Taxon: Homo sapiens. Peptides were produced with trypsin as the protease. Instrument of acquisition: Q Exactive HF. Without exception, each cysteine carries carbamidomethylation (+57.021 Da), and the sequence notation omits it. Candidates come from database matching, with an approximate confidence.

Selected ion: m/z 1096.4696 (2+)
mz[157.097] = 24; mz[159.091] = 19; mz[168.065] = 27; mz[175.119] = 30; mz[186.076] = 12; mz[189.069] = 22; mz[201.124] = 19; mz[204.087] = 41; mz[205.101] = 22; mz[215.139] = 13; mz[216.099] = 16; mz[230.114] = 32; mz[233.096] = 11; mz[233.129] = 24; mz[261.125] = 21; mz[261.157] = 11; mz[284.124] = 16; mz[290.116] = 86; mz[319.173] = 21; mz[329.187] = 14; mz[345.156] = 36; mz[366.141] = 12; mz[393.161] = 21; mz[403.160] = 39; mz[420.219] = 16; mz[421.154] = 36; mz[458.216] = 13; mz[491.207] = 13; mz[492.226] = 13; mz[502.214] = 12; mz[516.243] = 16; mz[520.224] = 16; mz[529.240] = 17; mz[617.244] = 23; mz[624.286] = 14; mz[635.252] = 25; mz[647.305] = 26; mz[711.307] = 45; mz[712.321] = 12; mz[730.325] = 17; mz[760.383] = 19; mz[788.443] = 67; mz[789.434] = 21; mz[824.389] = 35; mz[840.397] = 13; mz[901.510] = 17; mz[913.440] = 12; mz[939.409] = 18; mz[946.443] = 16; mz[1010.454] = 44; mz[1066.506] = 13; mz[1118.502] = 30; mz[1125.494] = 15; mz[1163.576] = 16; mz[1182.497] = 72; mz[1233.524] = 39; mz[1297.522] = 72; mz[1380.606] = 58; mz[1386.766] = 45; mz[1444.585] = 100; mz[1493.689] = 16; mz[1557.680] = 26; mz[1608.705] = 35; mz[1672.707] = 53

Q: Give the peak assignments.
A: 1444.59 y14+, 290.12 b3+, 1297.52 y13+, 1380.61 y14-CH4SO+, 1672.71 y16+, 711.31 y7+, 1010.45 y10+, 403.16 internal GMVD, 1233.52 y13-CH4SO+, 421.15 b4+, 1608.71 y16-CH4SO+, 824.39 y8+, 1118.50 y12-CH4SO+, 175.12 y1+, 1557.68 y15+, 647.31 y7-CH4SO+, 635.25 b6+, 617.24 b6-H2O+, 205.10 a2+, 189.07 internal MG, 319.17 y3+, 393.16 a4+, 201.12 internal LS, 939.41 y9+, 730.33 b7-H2O+, 1493.69 y15-CH4SO+, 520.22 b5+, 420.22 y4+, 1125.49 y11+, 492.23 a5+, 502.21 b5-H2O+, 233.10 b2+, 261.16 internal IF

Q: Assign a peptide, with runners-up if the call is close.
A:
  TMGMVDIFN(+0.98)GDADLSGM(+15.99)TGSR [0.99]

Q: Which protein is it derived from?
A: Serpin B3 (SERPINB3, P29508), residues 301 to 321.

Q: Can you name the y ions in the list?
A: y1, y3, y4, y7, y8, y9, y10, y11, y13, y14, y15 and y16.

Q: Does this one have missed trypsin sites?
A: Count: 0.